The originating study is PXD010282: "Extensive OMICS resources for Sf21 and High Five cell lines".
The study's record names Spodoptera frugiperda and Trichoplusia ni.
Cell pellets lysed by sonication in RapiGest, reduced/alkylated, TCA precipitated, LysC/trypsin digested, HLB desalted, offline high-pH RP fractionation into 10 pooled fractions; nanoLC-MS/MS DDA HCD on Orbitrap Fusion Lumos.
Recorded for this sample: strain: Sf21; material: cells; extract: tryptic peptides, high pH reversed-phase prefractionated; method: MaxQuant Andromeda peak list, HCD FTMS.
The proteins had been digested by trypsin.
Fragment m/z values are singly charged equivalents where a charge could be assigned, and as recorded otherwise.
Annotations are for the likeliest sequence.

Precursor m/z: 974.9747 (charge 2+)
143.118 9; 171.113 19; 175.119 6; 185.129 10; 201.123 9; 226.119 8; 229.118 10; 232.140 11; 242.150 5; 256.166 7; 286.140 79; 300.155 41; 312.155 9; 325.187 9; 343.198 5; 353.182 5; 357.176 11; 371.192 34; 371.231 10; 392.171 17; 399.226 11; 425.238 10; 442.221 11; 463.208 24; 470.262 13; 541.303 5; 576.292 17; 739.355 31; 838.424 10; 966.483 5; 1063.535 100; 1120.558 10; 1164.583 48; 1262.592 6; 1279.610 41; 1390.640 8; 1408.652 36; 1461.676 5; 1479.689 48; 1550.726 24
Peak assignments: 175.119 [y1], 232.140 [y2], 392.171 [y3], 463.208 [y4], 576.292 [y5], 739.355 [y6], 838.424 [y7], 966.483 [y8], 1063.535 [y9], 1164.583 [y10], 1279.610 [y11], 1408.652 [y12], 1479.689 [y13], 1550.726 [y14], 171.113 [b2], 286.140 [b3], 399.226 [b4], 470.262 [b5], 541.303 [b6], 1262.592 [y11-NH3], 1390.640 [y12-H2O], 1461.676 [y13-H2O], 143.118 [a2], 371.231 [a4], 185.129 [LA internal], 201.123 [DL-CO internal], 226.119 [PQ internal], 229.118 [DL internal], 256.166 [LAA internal], 300.155 [ADL internal], 325.187 [PQV internal], 371.192 [ADLA internal]
Proposed peptide: VADLAAEDTPQVYLAC(cam)GR, probability 0.99
PTMs: carbamidomethylation on C16; Chemical formula: C83H133N23O29S; Monoisotopic mass: 1947.9360 Da; Explained intensity: 91%; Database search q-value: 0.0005; Neutral mass: 1947.935 Da; Order not shown by the fragments: V1-A2